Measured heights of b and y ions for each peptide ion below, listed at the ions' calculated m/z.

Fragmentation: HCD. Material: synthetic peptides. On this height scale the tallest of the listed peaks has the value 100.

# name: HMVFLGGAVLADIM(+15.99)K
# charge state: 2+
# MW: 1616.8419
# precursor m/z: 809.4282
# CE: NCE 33
m/z 147.113: 64 y1
m/z 269.107: 100 b2
m/z 294.148: 28 y2
m/z 368.175: 42 b3
m/z 407.232: 10 y3
m/z 515.244: 20 b4
m/z 593.296: 15 y5
m/z 628.328: 15 b5
m/z 706.380: 12 y6
m/z 813.408: 31 b8
m/z 912.476: 20 b9
m/z 990.529: 10 y10
m/z 1025.560: 9 b10
m/z 1103.613: 14 y11
m/z 1211.624: 30 b12
m/z 1250.681: 23 y12
m/z 1349.750: 21 y13
$$$$

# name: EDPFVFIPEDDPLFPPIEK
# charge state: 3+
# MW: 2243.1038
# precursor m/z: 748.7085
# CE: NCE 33
m/z 147.113: 6 y1
m/z 245.077: 4 b2
m/z 276.155: 6 y2
m/z 292.176: 1 y5^2
m/z 342.130: 16 b3
m/z 389.239: 1 y3
m/z 470.779: 6 y8^2
m/z 486.292: 13 y4
m/z 489.198: 8 b4
m/z 583.345: 100 y5
m/z 588.266: 17 b5
m/z 698.853: 10 y12^2
m/z 730.413: 25 y6
m/z 735.335: 16 b6
m/z 843.497: 7 y7
m/z 848.419: 11 b7
m/z 940.550: 26 y8
m/z 1055.577: 3 y9
m/z 1170.604: 5 y10
m/z 1299.647: 2 y11
m/z 1396.699: 5 y12
$$$$

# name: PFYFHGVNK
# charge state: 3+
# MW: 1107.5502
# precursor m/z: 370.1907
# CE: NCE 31
m/z 147.113: 70 y1
m/z 245.128: 54 b2
m/z 261.156: 36 y2
m/z 277.656: 42 y5^2
m/z 346.663: 31 b5^2
m/z 351.190: 27 y6^2
m/z 360.224: 5 y3
m/z 375.174: 43 b6^2
m/z 408.192: 43 b3
m/z 417.246: 100 y4
m/z 424.708: 8 b7^2
m/z 432.722: 43 y7^2
m/z 481.730: 5 b8^2
m/z 506.256: 47 y8^2
m/z 554.305: 51 y5
m/z 555.260: 38 b4
m/z 701.373: 73 y6
m/z 749.341: 5 b6
m/z 848.409: 1 b7
m/z 864.436: 16 y7
$$$$

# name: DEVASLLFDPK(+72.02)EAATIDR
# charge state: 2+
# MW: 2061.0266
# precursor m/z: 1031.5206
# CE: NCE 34
m/z 175.119: 18 y1
m/z 245.077: 27 b2
m/z 290.146: 4 y2
m/z 344.145: 17 b3
m/z 403.230: 5 y3
m/z 415.182: 6 b4
m/z 502.214: 5 b5
m/z 504.278: 4 y4
m/z 536.785: 4 y9^2
m/z 575.315: 4 y5
m/z 615.298: 2 b6
m/z 646.352: 8 y6
m/z 728.383: 2 b7
m/z 775.394: 4 y7
m/z 975.511: 2 y8
m/z 1072.563: 100 y9
m/z 1187.590: 19 y10
m/z 1334.659: 34 y11
m/z 1447.743: 21 y12
m/z 1560.827: 5 y13
m/z 1647.859: 6 y14
m/z 1718.896: 2 y15
$$$$

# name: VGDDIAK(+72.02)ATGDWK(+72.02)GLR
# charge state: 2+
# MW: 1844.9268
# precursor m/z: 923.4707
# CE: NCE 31
m/z 157.097: 10 b2
m/z 175.119: 19 y1
m/z 288.203: 6 y2
m/z 345.224: 23 y3
m/z 387.151: 49 b4
m/z 472.240: 31 b9^2
m/z 500.235: 17 b5
m/z 545.341: 6 y4
m/z 571.272: 11 b6
m/z 638.338: 3 y10^2
m/z 731.420: 42 y5
m/z 771.388: 6 b7
m/z 836.415: 1 b15^2
m/z 842.425: 4 b8
m/z 845.426: 1 y14^2
m/z 846.447: 8 y6
m/z 903.468: 31 y7
m/z 943.473: 2 b9
m/z 1004.516: 67 y8
m/z 1075.553: 100 y9
m/z 1275.669: 50 y10
m/z 1301.601: 1 b12
m/z 1346.706: 62 y11
m/z 1459.790: 3 y12
m/z 1574.817: 1 y13
m/z 1746.866: 1 y15
$$$$

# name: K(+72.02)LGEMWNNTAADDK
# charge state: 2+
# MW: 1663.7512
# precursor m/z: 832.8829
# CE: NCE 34
m/z 147.113: 63 y1
m/z 262.140: 51 y2
m/z 314.207: 66 b2
m/z 371.229: 66 b3
m/z 377.167: 36 y3
m/z 448.204: 36 y4
m/z 500.271: 33 b4
m/z 519.241: 43 y5
m/z 620.289: 45 y6
m/z 631.312: 10 b5
m/z 734.332: 43 y7
m/z 848.374: 49 y8
m/z 1034.454: 76 y9
m/z 1165.494: 47 y10
m/z 1294.537: 8 y11
m/z 1351.558: 100 y12
m/z 1464.642: 23 y13
$$$$

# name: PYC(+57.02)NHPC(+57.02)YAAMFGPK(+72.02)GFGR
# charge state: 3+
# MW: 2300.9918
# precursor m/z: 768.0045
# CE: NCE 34
m/z 175.119: 7 y1
m/z 232.140: 5 y2
m/z 261.123: 8 b2
m/z 318.677: 1 y5^2
m/z 367.203: 38 y6^2
m/z 379.209: 4 y3
m/z 395.714: 18 y7^2
m/z 436.230: 32 y4
m/z 469.248: 5 y8^2
m/z 535.197: 1 b4
m/z 636.346: 16 y5
m/z 683.262: 1 b11^2
m/z 733.399: 52 y6
m/z 790.421: 100 y7
m/z 937.489: 76 y8
m/z 1068.530: 29 y9
m/z 1139.567: 25 y10
m/z 1210.604: 12 y11
m/z 1373.667: 7 y12
$$$$